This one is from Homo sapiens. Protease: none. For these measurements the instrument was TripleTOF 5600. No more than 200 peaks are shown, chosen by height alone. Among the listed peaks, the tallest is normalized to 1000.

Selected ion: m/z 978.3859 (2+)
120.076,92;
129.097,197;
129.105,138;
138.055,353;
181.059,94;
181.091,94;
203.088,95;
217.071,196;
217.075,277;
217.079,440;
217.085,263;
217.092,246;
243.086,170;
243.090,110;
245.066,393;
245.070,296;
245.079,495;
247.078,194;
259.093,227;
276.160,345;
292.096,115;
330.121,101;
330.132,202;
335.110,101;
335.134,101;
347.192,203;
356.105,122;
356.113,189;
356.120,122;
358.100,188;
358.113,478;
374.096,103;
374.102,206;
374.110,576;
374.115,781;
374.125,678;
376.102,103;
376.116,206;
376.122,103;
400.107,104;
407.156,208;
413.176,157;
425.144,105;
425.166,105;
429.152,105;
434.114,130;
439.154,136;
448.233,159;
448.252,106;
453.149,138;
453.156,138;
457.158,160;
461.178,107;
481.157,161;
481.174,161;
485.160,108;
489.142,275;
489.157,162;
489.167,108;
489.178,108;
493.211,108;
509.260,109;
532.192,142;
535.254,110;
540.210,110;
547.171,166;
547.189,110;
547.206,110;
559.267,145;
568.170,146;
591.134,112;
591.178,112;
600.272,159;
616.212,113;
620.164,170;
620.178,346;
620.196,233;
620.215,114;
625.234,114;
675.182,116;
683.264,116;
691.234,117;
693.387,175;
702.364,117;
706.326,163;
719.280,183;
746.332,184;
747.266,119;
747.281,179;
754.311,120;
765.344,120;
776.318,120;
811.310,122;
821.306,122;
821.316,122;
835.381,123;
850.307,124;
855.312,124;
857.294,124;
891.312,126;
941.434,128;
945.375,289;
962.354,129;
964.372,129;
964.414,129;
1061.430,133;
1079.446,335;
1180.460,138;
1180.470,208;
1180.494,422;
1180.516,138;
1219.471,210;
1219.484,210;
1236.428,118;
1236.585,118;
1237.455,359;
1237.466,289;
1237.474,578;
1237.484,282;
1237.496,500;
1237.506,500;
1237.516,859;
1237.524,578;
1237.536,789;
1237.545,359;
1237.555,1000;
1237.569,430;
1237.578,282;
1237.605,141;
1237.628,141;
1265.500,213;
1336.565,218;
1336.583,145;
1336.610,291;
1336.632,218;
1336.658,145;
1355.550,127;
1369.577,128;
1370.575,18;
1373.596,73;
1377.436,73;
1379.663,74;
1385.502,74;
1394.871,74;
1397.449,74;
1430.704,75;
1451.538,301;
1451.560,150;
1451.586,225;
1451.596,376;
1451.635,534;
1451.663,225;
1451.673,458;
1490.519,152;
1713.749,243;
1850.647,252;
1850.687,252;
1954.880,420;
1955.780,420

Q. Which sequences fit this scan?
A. DEEMDVGTDEEEETAKE
Conf.: very high, 99%

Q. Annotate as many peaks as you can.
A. a2 (217.079) | b2 (245.079) | y2 (276.160) | y3 (347.192) | b3-H2O (356.113) | int(EMD-H2O) (358.113) | b3 (374.115) | int(DEE) (374.125) | int(EMD) (376.116) | y4 (448.233) | int(EEET) (489.178) | y9++ (540.210) | y5-H2O (559.267) | b5 (620.178) | y6 (706.326) | b6 (719.280) | y7 (835.381) | y8 (964.414) | y9-H2O (1061.430) | y9 (1079.446) | y10 (1180.494) | y11-H2O (1219.484) | y11 (1237.506) | y12 (1336.583) | y13 (1451.596) | b13-H2O (1490.519) | parent (1955.780)

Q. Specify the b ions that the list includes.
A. b2, b3, b5 and b6.